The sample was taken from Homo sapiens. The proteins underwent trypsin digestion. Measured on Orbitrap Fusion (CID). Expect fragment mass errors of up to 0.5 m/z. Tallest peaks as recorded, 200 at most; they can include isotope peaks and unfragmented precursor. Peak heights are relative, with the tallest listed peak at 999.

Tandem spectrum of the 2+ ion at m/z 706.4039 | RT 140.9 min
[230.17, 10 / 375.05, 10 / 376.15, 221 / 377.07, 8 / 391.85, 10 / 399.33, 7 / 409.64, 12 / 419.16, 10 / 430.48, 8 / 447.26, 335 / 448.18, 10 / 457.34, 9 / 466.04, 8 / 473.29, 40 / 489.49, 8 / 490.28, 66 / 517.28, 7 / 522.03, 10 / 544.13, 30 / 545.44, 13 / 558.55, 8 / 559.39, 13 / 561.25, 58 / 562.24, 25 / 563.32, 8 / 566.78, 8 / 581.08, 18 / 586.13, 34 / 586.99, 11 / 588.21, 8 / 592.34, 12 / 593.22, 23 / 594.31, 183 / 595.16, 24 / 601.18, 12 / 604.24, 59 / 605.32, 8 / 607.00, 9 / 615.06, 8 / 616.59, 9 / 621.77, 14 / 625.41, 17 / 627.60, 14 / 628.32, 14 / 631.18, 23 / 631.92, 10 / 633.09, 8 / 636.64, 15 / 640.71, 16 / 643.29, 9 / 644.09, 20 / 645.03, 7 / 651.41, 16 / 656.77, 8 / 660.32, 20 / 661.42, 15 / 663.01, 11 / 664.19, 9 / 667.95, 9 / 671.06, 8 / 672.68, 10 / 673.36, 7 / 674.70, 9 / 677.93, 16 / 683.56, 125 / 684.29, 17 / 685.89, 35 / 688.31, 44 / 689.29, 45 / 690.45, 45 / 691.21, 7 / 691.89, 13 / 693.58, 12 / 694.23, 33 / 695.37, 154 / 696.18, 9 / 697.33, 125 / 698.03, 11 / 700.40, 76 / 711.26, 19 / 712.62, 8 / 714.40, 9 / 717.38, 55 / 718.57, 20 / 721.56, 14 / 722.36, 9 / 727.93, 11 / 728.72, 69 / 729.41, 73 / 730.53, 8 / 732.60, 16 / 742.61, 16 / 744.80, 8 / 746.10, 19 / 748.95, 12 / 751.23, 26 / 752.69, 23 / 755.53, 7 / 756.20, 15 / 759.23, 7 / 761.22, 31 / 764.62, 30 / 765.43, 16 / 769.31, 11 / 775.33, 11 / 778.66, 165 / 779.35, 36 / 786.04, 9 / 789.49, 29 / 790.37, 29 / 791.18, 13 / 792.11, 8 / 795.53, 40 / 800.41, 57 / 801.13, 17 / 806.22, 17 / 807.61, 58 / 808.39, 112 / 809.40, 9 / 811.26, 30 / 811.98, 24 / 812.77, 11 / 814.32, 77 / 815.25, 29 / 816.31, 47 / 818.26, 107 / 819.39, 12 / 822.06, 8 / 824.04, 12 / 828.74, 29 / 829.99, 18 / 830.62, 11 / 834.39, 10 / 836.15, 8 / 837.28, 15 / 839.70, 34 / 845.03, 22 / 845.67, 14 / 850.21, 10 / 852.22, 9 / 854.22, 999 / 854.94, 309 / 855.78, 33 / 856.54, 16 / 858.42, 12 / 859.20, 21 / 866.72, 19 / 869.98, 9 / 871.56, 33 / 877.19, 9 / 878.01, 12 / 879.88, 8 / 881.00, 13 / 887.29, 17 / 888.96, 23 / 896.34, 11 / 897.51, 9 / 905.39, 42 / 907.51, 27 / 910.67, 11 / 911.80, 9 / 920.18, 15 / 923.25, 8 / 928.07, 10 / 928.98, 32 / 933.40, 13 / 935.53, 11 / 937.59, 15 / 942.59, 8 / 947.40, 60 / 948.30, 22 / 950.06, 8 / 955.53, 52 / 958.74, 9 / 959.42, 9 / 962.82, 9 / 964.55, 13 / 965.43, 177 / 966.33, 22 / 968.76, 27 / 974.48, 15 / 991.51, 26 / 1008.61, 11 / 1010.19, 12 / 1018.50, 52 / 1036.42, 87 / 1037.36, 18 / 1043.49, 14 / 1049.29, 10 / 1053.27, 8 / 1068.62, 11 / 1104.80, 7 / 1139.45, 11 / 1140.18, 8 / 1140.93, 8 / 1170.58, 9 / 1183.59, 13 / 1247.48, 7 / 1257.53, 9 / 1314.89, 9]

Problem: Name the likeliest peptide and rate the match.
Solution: VEDLFLTFAK[+229.1629]
Estimated confidence: 99%

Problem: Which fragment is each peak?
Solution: 376.15 [y1] | 447.26 [y2] | 594.31 [y3] | 695.37 [y4] | 808.39 [y5] | 955.53 [y6] | 604.24 [b5] | 717.38 [b6] | 818.26 [b7] | 965.43 [b8] | 1036.42 [b9] | 800.41 [b7-H2O] | 947.40 [b8-H2O] | 1018.50 [b9-H2O] | 689.29 [a6] | 697.33 [parent-H2O^2] | 377.07 [y1 isotope] | 448.18 [y2 isotope] | 595.16 [y3 isotope] | 605.32 [b5 isotope] | 696.18 [y4 isotope] | 718.57 [b6 isotope] | 809.40 [y5 isotope] | 819.39 [b7 isotope] | 948.30 [b8-H2O isotope] | 966.33 [b8 isotope] | 1037.36 [b9 isotope]

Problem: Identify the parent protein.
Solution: Spectrin alpha chain, non-erythrocytic 1 (SPTAN1, Q13813), residues 2089 to 2098.